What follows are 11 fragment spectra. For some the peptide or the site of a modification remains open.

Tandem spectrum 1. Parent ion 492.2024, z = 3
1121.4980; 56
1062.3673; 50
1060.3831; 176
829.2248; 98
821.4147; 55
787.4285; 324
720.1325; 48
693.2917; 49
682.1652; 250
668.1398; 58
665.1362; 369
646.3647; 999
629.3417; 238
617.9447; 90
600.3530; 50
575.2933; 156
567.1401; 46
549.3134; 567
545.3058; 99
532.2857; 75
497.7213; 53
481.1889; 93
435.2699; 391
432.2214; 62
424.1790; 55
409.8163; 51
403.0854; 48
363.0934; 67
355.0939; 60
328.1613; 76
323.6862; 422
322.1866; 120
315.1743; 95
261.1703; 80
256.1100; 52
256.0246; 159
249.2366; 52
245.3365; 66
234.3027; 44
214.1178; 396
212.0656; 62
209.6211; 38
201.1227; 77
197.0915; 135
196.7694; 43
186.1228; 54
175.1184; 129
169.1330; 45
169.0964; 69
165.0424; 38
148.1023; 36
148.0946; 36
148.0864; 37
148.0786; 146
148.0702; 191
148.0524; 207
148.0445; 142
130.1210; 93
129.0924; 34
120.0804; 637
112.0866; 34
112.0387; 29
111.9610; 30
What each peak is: imm R-NH3 at 112.0866 | imm F at 120.0804 | y1 at 175.1184 | a2 at 186.1228 | b2-NH3 at 197.0915 | b2 at 214.1178 | y5-NH3++ at 315.1743 | y2 at 322.1866 | y5++ at 323.6862 | b3 at 328.1613 | y3 at 435.2699 | y7++ at 481.1889 | y4-NH3 at 532.2857 | y4 at 549.3134 | y5-NH3 at 629.3417 | y5 at 646.3647 | b6-NH3 at 665.1362 | b6 at 682.1652 | b7 at 829.2248
Proposed sequence: VNNADDFPNLFR plus an iron(III) ion in place of three protons (+52.911 Da), site not determined (0.90)
Protein match: Acetyl-CoA carboxylase 1 (Acaca, Q5SWU9)
Observed mass: 1473.585 Da

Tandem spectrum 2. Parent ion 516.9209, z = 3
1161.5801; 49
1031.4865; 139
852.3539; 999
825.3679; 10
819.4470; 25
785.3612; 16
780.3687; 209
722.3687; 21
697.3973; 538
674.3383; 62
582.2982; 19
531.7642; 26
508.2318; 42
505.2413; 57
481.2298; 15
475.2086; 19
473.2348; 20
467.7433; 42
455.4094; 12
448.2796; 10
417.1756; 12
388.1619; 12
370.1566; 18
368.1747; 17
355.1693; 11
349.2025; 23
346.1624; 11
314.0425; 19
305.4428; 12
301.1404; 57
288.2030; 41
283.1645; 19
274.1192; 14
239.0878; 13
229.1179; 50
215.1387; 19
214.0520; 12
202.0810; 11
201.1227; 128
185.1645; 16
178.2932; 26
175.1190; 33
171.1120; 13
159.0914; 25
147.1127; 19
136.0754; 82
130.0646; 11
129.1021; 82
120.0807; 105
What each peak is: imm W at 159.0914 | y1 at 175.1190 | b3 at 202.0810 | internal TI at 215.1387 | internal SW at 274.1192 | y6++ at 349.2025 | b4 at 388.1619 | y7-NH3++ at 417.1756 | y9++ at 531.7642 | y11++ at 674.3383 | y6 at 697.3973 | b8 at 852.3539 | y10 at 1161.5801
Proposed sequence: GGSWVVIDPTINPR, carrying a calcium ion in place of two protons (+37.947 Da) at an undetermined site (0.40)
Observed mass: 1547.741 Da

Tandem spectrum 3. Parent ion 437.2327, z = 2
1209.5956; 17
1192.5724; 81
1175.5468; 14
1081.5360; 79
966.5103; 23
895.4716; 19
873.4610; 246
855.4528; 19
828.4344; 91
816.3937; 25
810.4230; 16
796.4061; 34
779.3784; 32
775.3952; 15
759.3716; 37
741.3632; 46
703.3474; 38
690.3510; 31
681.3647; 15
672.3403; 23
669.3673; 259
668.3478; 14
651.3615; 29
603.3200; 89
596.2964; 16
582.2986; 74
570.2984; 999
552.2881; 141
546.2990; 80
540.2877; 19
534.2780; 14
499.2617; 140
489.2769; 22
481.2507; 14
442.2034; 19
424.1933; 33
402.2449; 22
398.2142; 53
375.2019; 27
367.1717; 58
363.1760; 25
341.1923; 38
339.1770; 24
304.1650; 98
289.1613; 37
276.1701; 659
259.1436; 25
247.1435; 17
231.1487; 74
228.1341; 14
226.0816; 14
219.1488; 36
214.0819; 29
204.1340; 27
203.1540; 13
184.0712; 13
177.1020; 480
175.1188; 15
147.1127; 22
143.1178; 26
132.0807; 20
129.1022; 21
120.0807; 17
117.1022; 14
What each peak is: imm F at 120.0807 | y1-H2O at 129.1022 | y1 at 147.1127 | a1 at 177.1020 | y2 at 204.1340 | a2 at 276.1701 | b2 at 304.1650 | y3 at 341.1923 | internal ATGH at 367.1717 | b3 at 375.2019 | y4 at 398.2142 | y5-H2O at 481.2507 | y5 at 499.2617 | y6-H2O at 552.2881 | y6 at 570.2984 | y7-H2O at 651.3615 | y7 at 669.3673 | p at 873.4610
Proposed sequence: [Carbamidomethyl]-FVATGHGK (0.85)
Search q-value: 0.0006
Protein match: Lymphocyte-specific protein 1 (Lsp1, P19973)
Observed mass: 872.451 Da
Order not shown by the fragments: none

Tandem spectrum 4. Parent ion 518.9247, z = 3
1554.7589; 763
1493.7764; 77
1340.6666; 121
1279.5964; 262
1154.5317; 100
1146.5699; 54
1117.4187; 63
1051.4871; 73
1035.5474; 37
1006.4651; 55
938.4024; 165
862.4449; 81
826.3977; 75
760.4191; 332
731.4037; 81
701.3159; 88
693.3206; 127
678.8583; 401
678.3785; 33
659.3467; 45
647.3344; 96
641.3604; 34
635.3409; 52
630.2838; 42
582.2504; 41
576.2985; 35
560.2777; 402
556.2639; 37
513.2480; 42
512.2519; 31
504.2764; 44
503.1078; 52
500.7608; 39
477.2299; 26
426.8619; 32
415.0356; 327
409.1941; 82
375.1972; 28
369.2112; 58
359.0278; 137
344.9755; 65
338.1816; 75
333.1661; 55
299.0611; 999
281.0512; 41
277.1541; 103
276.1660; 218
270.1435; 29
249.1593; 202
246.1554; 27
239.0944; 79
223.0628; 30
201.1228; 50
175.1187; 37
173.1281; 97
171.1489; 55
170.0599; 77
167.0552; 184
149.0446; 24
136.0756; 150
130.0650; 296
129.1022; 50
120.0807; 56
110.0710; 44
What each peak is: imm H at 110.0710 | imm F at 120.0807 | y1 at 175.1187 | y2 at 276.1660 | b3 at 409.1941 | y4 at 504.2764 | p-NH3+++ at 513.2480 | b4 at 556.2639 | b5 at 693.3206 | y6 at 731.4037 | y7 at 862.4449 | b7 at 938.4024 | b8 at 1051.4871 | y9 at 1146.5699 | b10 at 1279.5964 | p at 1554.7589
Proposed sequence: RHDFHMNILDTR (0.99)
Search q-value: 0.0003
Protein match: Programmed cell death protein 1 (Pdcd1, Q02242)
Observed mass: 1553.752 Da
Order not shown by the fragments: R1-D3, L9-D10

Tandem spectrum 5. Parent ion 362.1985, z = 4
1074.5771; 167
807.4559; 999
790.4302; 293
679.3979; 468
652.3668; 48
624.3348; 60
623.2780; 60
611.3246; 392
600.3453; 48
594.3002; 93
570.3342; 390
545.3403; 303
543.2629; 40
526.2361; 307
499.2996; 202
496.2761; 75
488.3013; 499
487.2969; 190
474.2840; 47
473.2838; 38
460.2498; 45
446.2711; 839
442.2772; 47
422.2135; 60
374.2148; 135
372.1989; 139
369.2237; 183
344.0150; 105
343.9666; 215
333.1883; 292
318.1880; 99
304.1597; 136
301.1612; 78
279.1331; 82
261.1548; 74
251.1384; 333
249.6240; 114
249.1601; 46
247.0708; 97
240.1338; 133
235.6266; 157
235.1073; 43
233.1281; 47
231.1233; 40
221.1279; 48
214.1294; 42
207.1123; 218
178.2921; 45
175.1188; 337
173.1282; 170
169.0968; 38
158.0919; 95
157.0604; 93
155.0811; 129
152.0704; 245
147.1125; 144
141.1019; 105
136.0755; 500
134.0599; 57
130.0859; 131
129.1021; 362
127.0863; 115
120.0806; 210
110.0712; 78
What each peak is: y1-NH3 at 158.0919 | y1 at 175.1188 | b2 at 214.1294 | b3 at 301.1612 | y3 at 369.2237 | b4 at 372.1989 | b6 at 526.2361 | y6 at 679.3979 | y7-NH3 at 790.4302 | y7 at 807.4559 | y10 at 1074.5771
Proposed sequence: RGSAD[Dehydrated]GLQGPRPPR (0.90)
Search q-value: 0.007
Protein match: Programmed cell death protein 1 (Pdcd1, Q02242)
Observed mass: 1444.765 Da
Order not shown by the fragments: R1-G2, D5-G6, G9-R11

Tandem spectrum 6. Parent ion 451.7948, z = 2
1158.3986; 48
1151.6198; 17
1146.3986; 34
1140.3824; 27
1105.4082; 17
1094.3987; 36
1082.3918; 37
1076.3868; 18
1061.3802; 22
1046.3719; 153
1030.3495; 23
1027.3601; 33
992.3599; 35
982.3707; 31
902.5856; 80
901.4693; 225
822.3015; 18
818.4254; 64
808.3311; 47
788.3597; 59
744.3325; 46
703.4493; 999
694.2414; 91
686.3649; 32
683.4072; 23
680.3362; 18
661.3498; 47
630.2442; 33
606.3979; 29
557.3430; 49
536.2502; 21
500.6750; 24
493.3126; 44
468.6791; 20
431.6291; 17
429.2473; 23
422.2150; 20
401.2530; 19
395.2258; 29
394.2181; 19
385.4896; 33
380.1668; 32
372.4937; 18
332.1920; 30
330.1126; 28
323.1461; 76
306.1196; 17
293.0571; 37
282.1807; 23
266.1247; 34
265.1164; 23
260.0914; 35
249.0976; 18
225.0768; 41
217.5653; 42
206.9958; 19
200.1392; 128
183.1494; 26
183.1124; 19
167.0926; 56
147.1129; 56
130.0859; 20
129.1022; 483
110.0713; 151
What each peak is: y1-H2O at 129.1022 | y1-NH3 at 130.0859 | y1 at 147.1129 | b2-NH3 at 183.1124 | b2 at 200.1392 | internal PIA at 282.1807 | internal PIAF at 429.2473 | y4 at 493.3126 | internal PIAFK at 557.3430 | y5 at 606.3979 | y6 at 703.4493 | p at 902.5856
Proposed sequence: AKPIAFKK (0.65)
Observed mass: 901.575 Da

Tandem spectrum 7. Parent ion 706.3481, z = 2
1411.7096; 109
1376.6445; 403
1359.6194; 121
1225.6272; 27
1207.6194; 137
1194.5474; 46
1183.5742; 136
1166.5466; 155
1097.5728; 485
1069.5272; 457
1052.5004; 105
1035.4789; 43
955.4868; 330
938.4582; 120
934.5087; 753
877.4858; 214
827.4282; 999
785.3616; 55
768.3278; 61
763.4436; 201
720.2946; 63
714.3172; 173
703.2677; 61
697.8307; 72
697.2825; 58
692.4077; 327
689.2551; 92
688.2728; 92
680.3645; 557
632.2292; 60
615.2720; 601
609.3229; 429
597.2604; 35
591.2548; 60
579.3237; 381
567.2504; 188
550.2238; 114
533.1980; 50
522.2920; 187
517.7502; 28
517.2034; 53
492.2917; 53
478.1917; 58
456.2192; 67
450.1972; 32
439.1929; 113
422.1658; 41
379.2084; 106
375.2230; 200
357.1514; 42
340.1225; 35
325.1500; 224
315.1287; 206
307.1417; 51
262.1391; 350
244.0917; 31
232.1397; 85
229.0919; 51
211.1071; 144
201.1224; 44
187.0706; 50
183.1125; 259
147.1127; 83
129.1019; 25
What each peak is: b2 at 187.0706 | y2 at 232.1397 | b3 at 315.1287 | y3 at 379.2084 | a4 at 450.1972 | b4 at 478.1917 | y4 at 492.2917 | b5-H2O at 517.2034 | y5 at 579.3237 | b6-NH3 at 632.2292 | y6 at 692.4077 | p-NH3++ at 697.8307 | b7-NH3 at 703.2677 | b7 at 720.2946 | y7 at 763.4436 | y8 at 877.4858 | y9 at 934.5087 | y10 at 1097.5728 | y11-H2O at 1207.6194 | y11 at 1225.6272
Proposed sequence: ADQYGNAISLFGR (0.90)
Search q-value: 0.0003
Protein match: Acetyl-CoA carboxylase 1 (Acaca, Q5SWU9)
Observed mass: 1410.682 Da
Order not shown by the fragments: A1-D2, G12-R13

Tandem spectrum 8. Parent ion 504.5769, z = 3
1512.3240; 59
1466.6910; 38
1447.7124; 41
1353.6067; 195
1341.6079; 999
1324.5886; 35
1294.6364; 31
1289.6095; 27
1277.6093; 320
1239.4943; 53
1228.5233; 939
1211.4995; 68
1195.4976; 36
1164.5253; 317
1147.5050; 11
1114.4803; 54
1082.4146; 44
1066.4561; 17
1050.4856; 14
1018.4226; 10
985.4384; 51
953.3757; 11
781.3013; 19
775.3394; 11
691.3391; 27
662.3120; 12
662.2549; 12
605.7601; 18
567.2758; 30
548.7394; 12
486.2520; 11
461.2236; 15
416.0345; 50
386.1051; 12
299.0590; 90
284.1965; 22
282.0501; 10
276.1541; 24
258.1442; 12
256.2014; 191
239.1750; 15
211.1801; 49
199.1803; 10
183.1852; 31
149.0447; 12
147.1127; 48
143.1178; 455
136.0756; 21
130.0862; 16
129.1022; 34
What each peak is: y1-H2O at 129.1022 | y1-NH3 at 130.0862 | imm Y at 136.0756 | a1 at 143.1178 | y1 at 147.1127 | a2 at 256.2014 | y2-H2O at 258.1442 | y2 at 276.1541 | b2 at 284.1965 | y8-H2O++ at 548.7394 | y4 at 567.2758 | y9-H2O++ at 605.7601 | y7 at 985.4384 | y8-CH4SO at 1050.4856 | y8 at 1114.4803 | y9-CH4SO at 1164.5253 | y9-NH3 at 1211.4995 | y9 at 1228.5233 | y10-CH4SO at 1277.6093 | y10-NH3 at 1324.5886 | y10 at 1341.6079
Proposed sequence: [Carbamidomethyl]-ILNEM[Oxidation]RDQYEK (0.70)
Observed mass: 1510.709 Da

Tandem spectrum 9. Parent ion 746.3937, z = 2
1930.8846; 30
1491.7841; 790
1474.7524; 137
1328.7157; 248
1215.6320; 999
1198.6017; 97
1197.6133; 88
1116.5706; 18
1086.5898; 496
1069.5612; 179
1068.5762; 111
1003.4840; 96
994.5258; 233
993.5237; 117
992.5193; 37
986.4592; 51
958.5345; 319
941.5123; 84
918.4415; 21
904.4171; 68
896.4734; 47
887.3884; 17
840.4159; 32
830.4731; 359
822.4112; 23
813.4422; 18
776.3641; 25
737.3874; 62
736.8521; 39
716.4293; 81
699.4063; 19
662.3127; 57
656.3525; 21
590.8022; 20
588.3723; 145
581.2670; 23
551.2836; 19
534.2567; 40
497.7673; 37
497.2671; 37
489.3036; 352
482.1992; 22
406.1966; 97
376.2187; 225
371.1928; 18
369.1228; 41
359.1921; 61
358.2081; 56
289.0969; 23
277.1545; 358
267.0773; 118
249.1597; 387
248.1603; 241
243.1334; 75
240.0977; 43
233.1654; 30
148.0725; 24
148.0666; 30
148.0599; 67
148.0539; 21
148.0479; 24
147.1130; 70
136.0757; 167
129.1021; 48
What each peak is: -
Proposed sequence: no reliable match
Observed mass: 1490.773 Da

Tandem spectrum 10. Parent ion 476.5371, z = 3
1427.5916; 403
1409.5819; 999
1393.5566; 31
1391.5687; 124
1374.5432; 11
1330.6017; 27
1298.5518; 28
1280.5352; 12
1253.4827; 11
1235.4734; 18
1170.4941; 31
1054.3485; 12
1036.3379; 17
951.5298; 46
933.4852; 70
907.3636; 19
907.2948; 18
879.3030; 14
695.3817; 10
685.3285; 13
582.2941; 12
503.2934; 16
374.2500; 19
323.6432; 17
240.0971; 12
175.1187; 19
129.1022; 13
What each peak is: y1 at 175.1187 | b2-H2O at 240.0971 | y3 at 374.2500 | y4 at 503.2934 | b7-H2O at 907.2948 | b8-H2O at 1036.3379 | b8 at 1054.3485 | y9 at 1170.4941 | b10-H2O at 1235.4734 | b10 at 1253.4827 | y10-H2O at 1280.5352 | y10 at 1298.5518 | p at 1427.5916
Proposed sequence: EQLEEEEEAKR and a calcium ion in place of two protons (+37.947 Da), position not fixed by the fragments (0.40)
Observed mass: 1426.589 Da

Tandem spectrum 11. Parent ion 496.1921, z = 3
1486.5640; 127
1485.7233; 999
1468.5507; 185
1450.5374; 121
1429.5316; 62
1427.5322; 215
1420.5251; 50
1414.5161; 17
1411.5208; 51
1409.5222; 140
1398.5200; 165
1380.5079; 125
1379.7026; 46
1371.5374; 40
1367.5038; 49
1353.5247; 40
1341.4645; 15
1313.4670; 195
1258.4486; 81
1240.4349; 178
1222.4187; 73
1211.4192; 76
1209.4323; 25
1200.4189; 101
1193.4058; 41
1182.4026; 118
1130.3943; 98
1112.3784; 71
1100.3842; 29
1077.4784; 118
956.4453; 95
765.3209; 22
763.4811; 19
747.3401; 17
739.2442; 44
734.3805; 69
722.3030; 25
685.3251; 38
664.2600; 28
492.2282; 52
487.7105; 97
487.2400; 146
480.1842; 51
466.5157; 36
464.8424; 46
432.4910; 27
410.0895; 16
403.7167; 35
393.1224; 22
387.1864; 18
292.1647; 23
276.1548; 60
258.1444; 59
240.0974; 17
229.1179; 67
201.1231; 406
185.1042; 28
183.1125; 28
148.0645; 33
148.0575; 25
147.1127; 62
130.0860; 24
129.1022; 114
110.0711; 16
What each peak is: y1-H2O at 129.1022 | y1-NH3 at 130.0860 | y1 at 147.1127 | a2 at 201.1231 | b2 at 229.1179 | y2-H2O at 258.1444 | y2 at 276.1548 | y3-H2O at 387.1864 | y4 at 492.2282 | y9-H2O at 1112.3784 | y9 at 1130.3943 | b10-H2O at 1193.4058 | b10 at 1211.4192 | y10-H2O at 1240.4349 | y10 at 1258.4486 | y11-H2O at 1353.5247 | y11 at 1371.5374 | p at 1486.5640
Proposed sequence: DLQGRDEQSEEK with an iron(III) ion in place of three protons (+52.911 Da); the site is not settled (0.90)
Protein match: Myosin-9 (Myh9, Q8VDD5)
Observed mass: 1485.554 Da

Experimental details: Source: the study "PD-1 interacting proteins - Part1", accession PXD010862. Biological source: Mus musculus. The protein sample was treated with trypsin for digestion. MS/MS acquired on Orbitrap Fusion Lumos. Where isotope peaks gave a fragment's charge, it was converted to its singly charged m/z.